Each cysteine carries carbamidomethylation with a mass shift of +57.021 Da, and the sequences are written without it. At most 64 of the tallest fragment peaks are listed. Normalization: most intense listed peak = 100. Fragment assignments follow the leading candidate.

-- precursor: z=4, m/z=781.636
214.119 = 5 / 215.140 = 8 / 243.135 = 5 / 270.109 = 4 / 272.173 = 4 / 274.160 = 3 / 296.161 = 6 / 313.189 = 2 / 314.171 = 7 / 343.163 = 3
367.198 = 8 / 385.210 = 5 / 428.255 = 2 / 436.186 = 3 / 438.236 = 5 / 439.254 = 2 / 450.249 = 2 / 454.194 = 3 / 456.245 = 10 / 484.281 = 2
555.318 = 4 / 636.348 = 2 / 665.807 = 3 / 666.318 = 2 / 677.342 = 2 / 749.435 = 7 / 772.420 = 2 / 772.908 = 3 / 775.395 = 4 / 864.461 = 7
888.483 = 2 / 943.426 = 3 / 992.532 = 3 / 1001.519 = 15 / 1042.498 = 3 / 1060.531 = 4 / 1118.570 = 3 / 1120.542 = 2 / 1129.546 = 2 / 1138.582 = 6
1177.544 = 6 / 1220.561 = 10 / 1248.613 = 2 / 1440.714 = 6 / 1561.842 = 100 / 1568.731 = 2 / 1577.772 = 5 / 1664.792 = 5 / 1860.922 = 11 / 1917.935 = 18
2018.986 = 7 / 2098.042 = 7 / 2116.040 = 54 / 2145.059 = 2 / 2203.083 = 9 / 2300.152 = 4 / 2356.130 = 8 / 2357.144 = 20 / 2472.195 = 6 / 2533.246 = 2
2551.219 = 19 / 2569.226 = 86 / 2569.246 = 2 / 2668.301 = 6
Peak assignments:
- 214.119: int. AAA
- 215.140: a2
- 243.135: b2
- 270.109: int. PDG
- 296.161: b3-H2O
- 313.189: int. AAAV
- 314.171: b3
- 343.163: int. SPTG
- 367.198: b4-H2O
- 385.210: b4
- 428.255: a5
- 438.236: b5-H2O
- 450.249: y4
- 454.194: int. PDGPS
- 456.245: b5
- 555.318: b6
- 636.348: y6
- 677.342: y12 2+
- 749.435: y7
- 864.461: y8
- 1001.519: y9
- 1138.582: y10
- 1248.613: y11-H2O
- 1440.714: y13
- 1577.772: y14
- 1664.792: y15
- 1860.922: y17
- 1917.935: y18
- 2018.986: y19
- 2098.042: y20-H2O
- 2116.040: y20
- 2203.083: y21
- 2300.152: y22
- 2357.144: y23
- 2472.195: y24
- 2551.219: y25-H2O
- 2569.226: y25
- 2668.301: y26
Top hit: ELAAAVPDGPSPTGPVSHSSQHHDLSVFAGR, 99%
Molecular formula: C135H207N41O45
Backbone bonds with an ion: 23 of 30
Protein: Ferredoxin--NADP reductase (SRIMR7_22015, A0ABY3Z3J4)
Position in protein: 150-180
Species: Streptomyces rimosus
Measured neutral mass: 3122.515 Da
Residues whose order the peaks leave open: E1-L2, P15-V16, S20-Q21, S26-V27, F28-R31

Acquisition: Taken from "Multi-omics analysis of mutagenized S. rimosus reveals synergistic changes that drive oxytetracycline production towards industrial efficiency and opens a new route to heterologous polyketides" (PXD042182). Biological source: Streptomyces rimosus subsp. rimosus. Experimental condition: material: cells. The digestion used trypsin. The instrument used was Q Exactive HF. Peaks come from MaxQuant's processed lists, in which most multiply charged fragments are given as 1+.